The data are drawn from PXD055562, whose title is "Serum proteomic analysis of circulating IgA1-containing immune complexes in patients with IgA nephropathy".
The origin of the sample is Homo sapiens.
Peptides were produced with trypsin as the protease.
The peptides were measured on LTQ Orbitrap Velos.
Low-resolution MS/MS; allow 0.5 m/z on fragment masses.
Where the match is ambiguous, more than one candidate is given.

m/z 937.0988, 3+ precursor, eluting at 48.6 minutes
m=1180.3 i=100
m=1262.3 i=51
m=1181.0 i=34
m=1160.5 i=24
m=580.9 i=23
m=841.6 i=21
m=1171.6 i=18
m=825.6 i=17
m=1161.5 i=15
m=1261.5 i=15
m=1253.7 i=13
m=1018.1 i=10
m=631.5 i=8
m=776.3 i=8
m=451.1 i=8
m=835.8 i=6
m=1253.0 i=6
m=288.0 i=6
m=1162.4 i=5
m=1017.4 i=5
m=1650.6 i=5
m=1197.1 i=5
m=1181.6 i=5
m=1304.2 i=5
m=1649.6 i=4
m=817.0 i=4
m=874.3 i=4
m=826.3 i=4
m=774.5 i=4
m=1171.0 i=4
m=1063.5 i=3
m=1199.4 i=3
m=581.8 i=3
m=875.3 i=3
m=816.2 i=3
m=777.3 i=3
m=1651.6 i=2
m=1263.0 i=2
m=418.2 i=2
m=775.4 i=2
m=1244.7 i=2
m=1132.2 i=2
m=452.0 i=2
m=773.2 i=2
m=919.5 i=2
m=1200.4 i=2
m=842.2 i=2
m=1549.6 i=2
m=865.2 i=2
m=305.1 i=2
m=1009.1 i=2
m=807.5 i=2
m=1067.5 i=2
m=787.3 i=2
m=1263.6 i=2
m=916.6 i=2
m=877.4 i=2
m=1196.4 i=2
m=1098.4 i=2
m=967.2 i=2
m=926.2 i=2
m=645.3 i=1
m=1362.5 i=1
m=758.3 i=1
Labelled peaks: [(305.1, "y3 +TGK"), (418.2, "y4 +L"), (645.3, "y6 +QV"), (877.4, "y8 +CE"), (1063.5, "y10 +EG"), (1160.5, "y11 +P"), (580.9, "y11(2+)"), (631.5, "y12(2+) +T"), (1017.4, "y18(2+)"), (1180.3, "y21(2+) +PEV"), (841.6, "y22(3+) +Y"), (451.1, "b3 +TWY"), (776.3, "b6 +PEV"), (1649.6, "b13"), (825.6, "b13(2+)"), (874.3, "b14(2+) +P"), (1171.0, "y21-H2O(2+)"), (1171.6, "y21-NH3(2+)"), (1261.5, "y12 or y22(2+)"), (452.0, "b3 isotope"), (777.3, "b6 isotope"), (1161.5, "y11 isotope"), (1650.6, "b13 isotope")]
Rank 1: TWYPEVPKCEWETPEGCEQVLTGK
Conf.: strong
Molecular formula: C126H185N29O40S2
Precursor mass error: -1.0 ppm
Intensity explained: 58%
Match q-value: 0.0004
Protein: C4b-binding protein alpha chain (C4BPA, P04003)
Protein positions: 530-553
Protein's organism: Homo sapiens
Order taken from the database: T1-W2, P4-V6, P7-E12, E15-G16, C17-E18, Q19-V20, T22-K24